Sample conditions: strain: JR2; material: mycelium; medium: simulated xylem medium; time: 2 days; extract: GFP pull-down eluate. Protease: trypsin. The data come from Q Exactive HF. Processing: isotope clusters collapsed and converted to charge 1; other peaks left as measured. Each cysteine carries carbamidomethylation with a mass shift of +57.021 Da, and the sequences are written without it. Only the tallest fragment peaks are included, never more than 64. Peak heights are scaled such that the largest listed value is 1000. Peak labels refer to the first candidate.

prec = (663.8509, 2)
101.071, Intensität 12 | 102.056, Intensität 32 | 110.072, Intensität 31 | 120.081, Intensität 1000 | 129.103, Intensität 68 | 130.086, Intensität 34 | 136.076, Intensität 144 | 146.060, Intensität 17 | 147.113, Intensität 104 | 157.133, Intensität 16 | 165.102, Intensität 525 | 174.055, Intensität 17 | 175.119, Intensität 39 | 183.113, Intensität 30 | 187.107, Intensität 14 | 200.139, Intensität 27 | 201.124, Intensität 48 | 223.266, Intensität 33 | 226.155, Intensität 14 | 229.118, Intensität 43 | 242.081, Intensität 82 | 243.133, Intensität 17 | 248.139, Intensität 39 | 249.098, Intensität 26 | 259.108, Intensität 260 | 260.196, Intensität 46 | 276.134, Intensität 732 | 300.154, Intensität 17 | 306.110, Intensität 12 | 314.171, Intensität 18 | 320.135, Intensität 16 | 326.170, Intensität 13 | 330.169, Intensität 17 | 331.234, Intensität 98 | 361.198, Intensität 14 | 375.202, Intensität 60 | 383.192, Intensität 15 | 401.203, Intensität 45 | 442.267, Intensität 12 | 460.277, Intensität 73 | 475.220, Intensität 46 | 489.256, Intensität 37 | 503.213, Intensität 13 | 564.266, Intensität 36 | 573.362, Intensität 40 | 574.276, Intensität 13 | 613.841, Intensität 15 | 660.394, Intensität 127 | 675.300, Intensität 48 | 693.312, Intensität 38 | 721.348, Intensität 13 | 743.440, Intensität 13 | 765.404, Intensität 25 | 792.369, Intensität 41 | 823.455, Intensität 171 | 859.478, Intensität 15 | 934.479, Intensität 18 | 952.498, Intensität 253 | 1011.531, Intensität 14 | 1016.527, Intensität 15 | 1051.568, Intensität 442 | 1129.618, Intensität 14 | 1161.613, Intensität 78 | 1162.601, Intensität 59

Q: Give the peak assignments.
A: immonium Q at 101.071; immonium E at 102.056; immonium F at 120.081; y1-H2O at 129.103; y1-NH3 at 130.086; immonium Y at 136.076; y1 at 147.113; int. SL-H2O at 183.113; int. SL at 201.124; int. VE at 229.118; int. LE at 243.133; a2 at 248.139; b2-NH3 at 259.108; y2 at 260.196; b2 at 276.134; int. LEA at 314.171; y3 at 331.234; b3 at 375.202; int. SLEA at 401.203; y4-H2O at 442.267; y4 at 460.277; y5 at 573.362; y6 at 660.394; y7 at 823.455; y8 at 952.498; y9 at 1051.568; y10-H2O at 1161.613

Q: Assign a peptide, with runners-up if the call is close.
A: FQVEYSLEAIK [confident]

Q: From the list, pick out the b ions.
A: b2 and b3.

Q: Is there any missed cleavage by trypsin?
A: It has none.